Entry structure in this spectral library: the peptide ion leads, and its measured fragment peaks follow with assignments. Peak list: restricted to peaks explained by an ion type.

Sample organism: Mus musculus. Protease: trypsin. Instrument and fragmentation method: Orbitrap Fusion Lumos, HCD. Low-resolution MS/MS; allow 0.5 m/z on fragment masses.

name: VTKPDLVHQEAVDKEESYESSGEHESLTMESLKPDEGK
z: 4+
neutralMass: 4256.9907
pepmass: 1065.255
data:
  - [129.10, 72, "y1-H2O"]
  - [173.11, 6, "a2"]
  - [201.08, 6, "b2"]
  - [204.11, 8, "y2"]
  - [315.23, 4, "y3-H2O"]
  - [329.25, 6, "b3"]
  - [333.22, 8, "y3"]
  - [527.30, 4, "y5-H2O"]
  - [545.30, 30, "y5"]
  - [546.30, 11, "y5 M+1"]
  - [610.05, 5, "b11²⁺"]
  - [659.34, 3, "b12²⁺"]
  - [673.47, 7, "y6"]
  - [716.82, 3, "b13²⁺"]
  - [753.59, 4, "b7"]
  - [781.15, 6, "b14²⁺"]
  - [890.54, 4, "b8"]
  - [910.23, 9, "b16²⁺"]
  - [953.61, 6, "b17²⁺"]
  - [984.42, 13, "y9-H2O"]
  - [1060.98, 21, "precursor-H2O⁴⁺"]
  - [1130.53, 6, "b10-NH3"]
  - [1202.60, 10, "y32³⁺"]
  - [1220.84, 10, "y22²⁺"]
  - [1234.58, 8, "y11"]
  - [1240.04, 14, "y33³⁺"]
  - [1285.42, 11, "y23²⁺"]
  - [1310.85, 100, "y35³⁺"]
  - [1349.79, 12, "y24²⁺"]
  - [1353.38, 13, "y36³⁺"]
  - [1413.85, 4, "y25²⁺"]
  - [1414.83, 4, "b13-H2O"]
  - [1434.75, 5, "y13"]
  - [1435.78, 4, "y13 M+1"]
  - [1471.32, 6, "y26²⁺"]
Match probability: 99%

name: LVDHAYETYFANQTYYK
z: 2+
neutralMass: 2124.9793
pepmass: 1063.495
data:
  - [129.09, 90, "y1-H2O"]
  - [136.10, 82, "imm Y"]
  - [310.26, 46, "y2"]
  - [328.28, 28, "b3"]
  - [465.35, 63, "b4"]
  - [473.10, 53, "y3"]
  - [508.34, 28, "a5"]
  - [536.26, 100, "b5"]
  - [537.26, 31, "b5 M+1"]
  - [574.33, 29, "y4"]
  - [699.53, 46, "b6"]
  - [700.48, 27, "b6 M+1"]
  - [816.44, 41, "y6"]
  - [828.32, 42, "b7"]
  - [900.03, 39, "y14²⁺"]
  - [957.72, 35, "y15²⁺"]
  - [1054.90, 66, "precursor-H2O²⁺"]
  - [1197.55, 37, "y9"]
  - [1298.86, 50, "y10"]
  - [1299.70, 44, "y10 M+1"]
  - [1427.84, 33, "y11"]
  - [1590.78, 29, "y12"]
Match probability: 99%

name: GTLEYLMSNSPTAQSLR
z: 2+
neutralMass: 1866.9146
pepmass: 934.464
data:
  - [136.14, 43, "imm Y"]
  - [159.19, 38, "b2"]
  - [175.17, 36, "y1"]
  - [254.18, 34, "b3-H2O"]
  - [272.24, 32, "b3"]
  - [357.29, 16, "y3-H2O"]
  - [375.29, 18, "y3"]
  - [401.20, 24, "b4"]
  - [503.43, 19, "y4"]
  - [536.38, 17, "a5"]
  - [546.25, 21, "b5-H2O"]
  - [659.51, 17, "b6-H2O"]
  - [677.45, 17, "b6"]
  - [772.54, 48, "y7"]
  - [773.44, 25, "y7 M+1"]
  - [859.42, 36, "y8"]
  - [925.62, 41, "precursor-H2O²⁺"]
  - [973.60, 49, "y9"]
  - [974.60, 28, "y9 M+1"]
  - [1043.61, 21, "y10-NH3"]
  - [1060.58, 100, "y10"]
  - [1061.55, 77, "y10 M+1"]
  - [1191.61, 75, "y11"]
  - [1304.64, 39, "y12"]
Match probability: 99%